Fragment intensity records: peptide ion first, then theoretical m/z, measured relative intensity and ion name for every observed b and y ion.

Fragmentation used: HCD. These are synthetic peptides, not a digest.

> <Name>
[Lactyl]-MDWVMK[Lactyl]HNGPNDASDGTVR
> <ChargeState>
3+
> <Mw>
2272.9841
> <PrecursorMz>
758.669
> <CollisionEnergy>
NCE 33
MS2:
175.119 <475> <y_1>
274.187 <60> <y_2>
375.235 <47> <y_3>
432.257 <1000> <y_4>
516.241 <145> <y_10²⁺>
547.283 <206> <y_5>
634.315 <550> <y_6>
670.303 <326> <y_13²⁺>
670.792 <232> <b_10²⁺>
705.353 <709> <y_7>
770.361 <278> <y_14²⁺>
820.380 <338> <y_8>
835.881 <117> <y_15²⁺>
885.415 <190> <y_16²⁺>
934.422 <241> <y_9>
978.455 <81> <y_17²⁺>
1031.475 <340> <y_10>
1035.969 <112> <y_18²⁺>
1088.497 <705> <y_11>
1186.502 <109> <b_8>
1202.540 <580> <y_12>
1339.599 <301> <y_13>
1340.576 <182> <b_10>
1539.715 <45> <y_14>

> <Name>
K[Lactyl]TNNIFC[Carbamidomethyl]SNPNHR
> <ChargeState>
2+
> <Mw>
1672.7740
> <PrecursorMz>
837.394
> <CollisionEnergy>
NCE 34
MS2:
175.119 <1000> <y_1>
302.171 <363> <b_2>
312.178 <190> <y_2>
416.214 <133> <b_3>
426.221 <36> <y_3>
523.274 <810> <y_4>
530.257 <416> <b_4>
637.316 <255> <y_5>
643.341 <264> <b_5>
724.349 <481> <y_6>
1037.472 <672> <b_8>

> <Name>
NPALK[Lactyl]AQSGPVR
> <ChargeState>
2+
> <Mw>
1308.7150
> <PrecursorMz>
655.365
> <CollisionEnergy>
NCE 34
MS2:
175.119 <107> <y_1>
212.103 <521> <b_2>
283.140 <396> <b_3>
371.240 <58> <y_3>
396.224 <125> <b_4>
428.262 <153> <y_4>
457.756 <25> <y_8²⁺>
514.298 <32> <y_9²⁺>
515.294 <240> <y_5>
596.340 <50> <b_5>
598.343 <207> <y_11²⁺>
643.352 <329> <y_6>
667.377 <33> <b_6>
714.389 <1000> <y_7>
795.436 <8> <b_7>
882.468 <7> <b_8>
914.505 <987> <y_8>
1027.589 <841> <y_9>
1098.627 <328> <y_10>
1195.679 <17> <y_11>

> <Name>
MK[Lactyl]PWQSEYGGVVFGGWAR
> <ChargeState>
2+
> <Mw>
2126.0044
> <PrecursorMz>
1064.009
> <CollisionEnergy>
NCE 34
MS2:
175.119 <578> <y_1>
246.156 <115> <y_2>
332.164 <378> <b_2>
546.278 <224> <y_5>
693.347 <272> <y_6>
792.415 <318> <y_7>
891.484 <132> <y_8>
948.505 <172> <y_9>
1005.526 <759> <y_10>
1168.590 <658> <y_11>
1297.632 <290> <y_12>
1384.664 <1000> <y_13>
1512.723 <542> <y_14>
1698.802 <113> <y_15>
1795.855 <607> <y_16>

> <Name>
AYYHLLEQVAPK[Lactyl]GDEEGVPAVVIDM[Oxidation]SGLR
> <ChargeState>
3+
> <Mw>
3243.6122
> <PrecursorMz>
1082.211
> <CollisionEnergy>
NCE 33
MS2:
175.119 <997> <y_1>
288.203 <307> <y_2>
535.230 <221> <b_4>
807.403 <183> <y_7>
890.441 <193> <b_7>
906.471 <197> <y_8>
1018.499 <259> <b_8>
1117.568 <496> <b_9>
1173.630 <1000> <y_11>
1188.605 <505> <b_10>

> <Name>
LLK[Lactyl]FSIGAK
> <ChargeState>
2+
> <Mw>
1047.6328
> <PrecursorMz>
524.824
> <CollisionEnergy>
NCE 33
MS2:
147.113 <165> <y_1>
218.150 <36> <y_2>
227.175 <175> <b_2>
275.171 <199> <y_3>
388.255 <104> <y_4>
411.740 <117> <y_7²⁺>
427.292 <141> <b_3>
468.282 <99> <y_8²⁺>
475.287 <236> <y_5>
622.356 <595> <y_6>
822.472 <1000> <y_7>
935.556 <211> <y_8>

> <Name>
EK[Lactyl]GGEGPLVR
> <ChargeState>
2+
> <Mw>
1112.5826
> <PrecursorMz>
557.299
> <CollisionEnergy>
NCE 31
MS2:
175.119 <281> <y_1>
271.176 <9> <y_5²⁺>
274.187 <63> <y_2>
287.129 <24> <b_5²⁺>
330.166 <130> <b_2>
387.187 <39> <b_3>
387.271 <28> <y_3>
392.719 <4> <y_8²⁺>
444.209 <25> <b_4>
484.324 <140> <y_4>
492.777 <64> <y_9²⁺>
541.346 <494> <y_5>
573.251 <11> <b_5>
630.273 <9> <b_6>
670.388 <71> <y_6>
727.410 <161> <y_7>
784.431 <1000> <y_8>
939.478 <6> <b_9>

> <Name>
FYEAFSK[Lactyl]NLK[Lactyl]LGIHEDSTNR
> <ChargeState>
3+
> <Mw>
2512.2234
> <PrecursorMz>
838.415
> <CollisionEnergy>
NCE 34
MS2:
175.119 <409> <y_1>
289.162 <62> <y_2>
311.139 <602> <b_2>
429.689 <123> <y_7²⁺>
440.182 <292> <b_3>
477.242 <444> <y_4>
511.219 <130> <b_4>
514.741 <62> <y_9²⁺>
571.283 <89> <y_10²⁺>
592.269 <194> <y_5>
671.341 <183> <y_11²⁺>
721.311 <238> <y_6>
727.884 <110> <y_12²⁺>
784.905 <202> <y_13²⁺>
858.370 <627> <y_7>
884.963 <124> <y_14²⁺>
928.479 <254> <y_15²⁺>
971.454 <144> <y_8>
1002.013 <185> <y_16²⁺>
1028.476 <1000> <y_9>
1037.532 <162> <y_17²⁺>
1102.053 <81> <y_18²⁺>
1141.560 <692> <y_10>
1341.676 <336> <y_11>
1454.760 <167> <y_12>
1568.803 <174> <y_13>

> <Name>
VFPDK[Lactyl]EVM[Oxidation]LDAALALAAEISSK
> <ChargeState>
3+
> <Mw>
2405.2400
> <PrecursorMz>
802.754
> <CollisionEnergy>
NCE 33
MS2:
147.113 <599> <y_1>
234.145 <248> <y_2>
247.144 <360> <b_2>
321.177 <461> <y_3>
434.261 <531> <y_4>
459.224 <220> <b_4>
517.747 <134> <b_8²⁺>
563.304 <265> <y_5>
574.289 <1000> <b_9²⁺>
631.802 <178> <b_10²⁺>
634.341 <463> <y_6>
659.340 <188> <b_5>
667.321 <376> <b_11²⁺>
702.839 <239> <b_12²⁺>
705.378 <942> <y_7>
818.462 <850> <y_8>
887.451 <437> <b_7>
889.499 <860> <y_9>
922.479 <735> <b_17²⁺>
1002.583 <468> <y_10>
1073.620 <238> <y_11>
1404.672 <253> <b_12>

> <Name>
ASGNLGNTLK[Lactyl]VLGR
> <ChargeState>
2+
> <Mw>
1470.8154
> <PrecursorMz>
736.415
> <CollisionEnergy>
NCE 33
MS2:
159.076 <81> <b_2>
175.119 <342> <y_1>
216.098 <66> <b_3>
232.140 <184> <y_2>
330.141 <159> <b_4>
345.224 <248> <y_3>
443.225 <85> <b_5>
444.293 <201> <y_4>
644.409 <253> <y_5>
649.359 <47> <b_13²⁺>
757.493 <218> <y_6>
858.541 <172> <y_7>
972.584 <222> <y_8>
1029.605 <1000> <y_9>
1142.689 <147> <y_10>

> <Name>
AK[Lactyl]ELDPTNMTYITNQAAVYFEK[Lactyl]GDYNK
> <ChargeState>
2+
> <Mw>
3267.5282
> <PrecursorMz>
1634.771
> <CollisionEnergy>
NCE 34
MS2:
147.113 <85> <y_1>
261.156 <196> <y_2>
272.160 <983> <b_2>
401.203 <915> <b_3>
424.219 <402> <y_3>
514.287 <125> <b_4>
539.246 <230> <y_4>
596.267 <933> <y_5>
629.314 <320> <b_5>
796.384 <814> <y_6>
925.426 <531> <y_7>
1072.495 <613> <y_8>
1072.498 <613> <b_9>
1235.558 <1000> <y_9>
1334.626 <338> <y_10>
1405.663 <260> <y_11>
1476.701 <139> <y_12>

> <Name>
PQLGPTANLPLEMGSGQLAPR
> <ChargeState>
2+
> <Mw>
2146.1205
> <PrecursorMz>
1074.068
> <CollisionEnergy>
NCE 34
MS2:
175.119 <260> <y_1>
226.119 <464> <b_2>
272.172 <122> <y_2>
339.203 <173> <b_3>
343.209 <86> <y_3>
396.224 <71> <b_4>
779.405 <70> <b_8>
785.426 <119> <y_8>
892.489 <87> <b_9>
916.467 <135> <y_9>
1255.646 <1000> <y_12>
1368.730 <197> <y_13>
1482.773 <214> <y_14>
1553.810 <83> <y_15>
1751.911 <112> <y_17>
1808.932 <201> <y_18>

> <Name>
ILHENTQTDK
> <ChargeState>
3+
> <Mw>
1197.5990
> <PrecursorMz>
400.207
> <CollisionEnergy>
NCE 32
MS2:
147.113 <606> <y_1>
182.097 <67> <y_3²⁺>
227.175 <101> <b_2>
246.127 <38> <y_4²⁺>
262.140 <343> <y_2>
296.650 <96> <y_5²⁺>
304.164 <48> <b_5²⁺>
354.687 <104> <b_6²⁺>
363.187 <1000> <y_3>
364.234 <222> <b_3>
418.717 <12> <b_7²⁺>
486.723 <683> <y_8²⁺>
491.246 <271> <y_4>
493.277 <160> <b_4>
543.265 <754> <y_9²⁺>
592.294 <136> <y_5>
607.320 <245> <b_5>
706.337 <86> <y_6>
708.367 <84> <b_6>
835.379 <242> <y_7>
972.438 <7> <y_8>